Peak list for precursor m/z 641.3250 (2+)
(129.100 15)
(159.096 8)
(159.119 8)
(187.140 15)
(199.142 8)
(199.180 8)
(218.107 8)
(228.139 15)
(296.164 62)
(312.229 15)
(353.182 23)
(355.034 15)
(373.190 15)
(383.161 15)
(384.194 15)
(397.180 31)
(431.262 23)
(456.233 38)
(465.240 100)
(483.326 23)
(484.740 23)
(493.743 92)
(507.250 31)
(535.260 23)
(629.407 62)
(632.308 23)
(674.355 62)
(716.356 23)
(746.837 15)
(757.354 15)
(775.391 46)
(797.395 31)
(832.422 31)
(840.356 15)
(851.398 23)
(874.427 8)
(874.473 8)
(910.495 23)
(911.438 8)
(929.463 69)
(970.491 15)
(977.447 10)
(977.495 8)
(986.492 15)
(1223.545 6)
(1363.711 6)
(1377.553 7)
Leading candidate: (-17.03)-QIAGPGTENANVK
P(correct): 99%
Next best: none
Mods: cyclisation to pyroglutamate on the N-terminus
Formula: C54H88N16O20
Monoisotopic mass: 1280.6361 Da
Precursor mass error: -0.5 ppm
Explained intensity: 57%
Cleavages seen: 6 of 12
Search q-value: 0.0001
Measured neutral mass: 1280.635 Da
Order not shown by the fragments: Q1-A3, E8-N9, A10-K13
Marked peaks:
(129.100 15) "unknown"
(159.096 8) "unknown"
(159.119 8) "unknown"
(187.140 15) "unknown"
(199.142 8) "unknown"
(199.180 8) "unknown"
(218.107 8) "unknown"
(228.139 15) "unknown"
(296.164 62) "b3"
(312.229 15) "unknown"
(353.182 23) "b4"
(355.034 15) "unknown"
(373.190 15) "unknown"
(383.161 15) "unknown"
(384.194 15) "unknown"
(397.180 31) "unknown"
(431.262 23) "y4"
(456.233 38) "y9-H2O++"
(465.240 100) "y9++"
(483.326 23) "unknown"
(484.740 23) "y10-H2O++"
(493.743 92) "y10++"
(507.250 31) "b6"
(535.260 23) "unknown"
(629.407 62) "unknown"
(632.308 23) "precursor-H2O++"
(674.355 62) "y6"
(716.356 23) "unknown"
(746.837 15) "unknown"
(757.354 15) "unknown"
(775.391 46) "y7"
(797.395 31) "unknown"
(832.422 31) "y8"
(840.356 15) "unknown"
(851.398 23) "b9"
(874.427 8) "unknown"
(874.473 8) "unknown"
(910.495 23) "unknown"
(911.438 8) "unknown"
(929.463 69) "y9"
(970.491 15) "unknown"
(977.447 10) "unknown"
(977.495 8) "unknown"
(986.492 15) "y10"
(1223.545 6) "unknown"
(1363.711 6) "unknown"
(1377.553 7) "unknown"

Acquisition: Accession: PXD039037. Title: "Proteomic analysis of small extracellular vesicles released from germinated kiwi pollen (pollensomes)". Organism(s): Actinidia chinensis. Conditions of this sample: material: extracellular vesicles from pollen; treatment: germinated pollen; medium: germination medium (10% sucrose, boric acid, calcium nitrate). Proteolytic enzyme: trypsin. Recorded on TripleTOF 6600.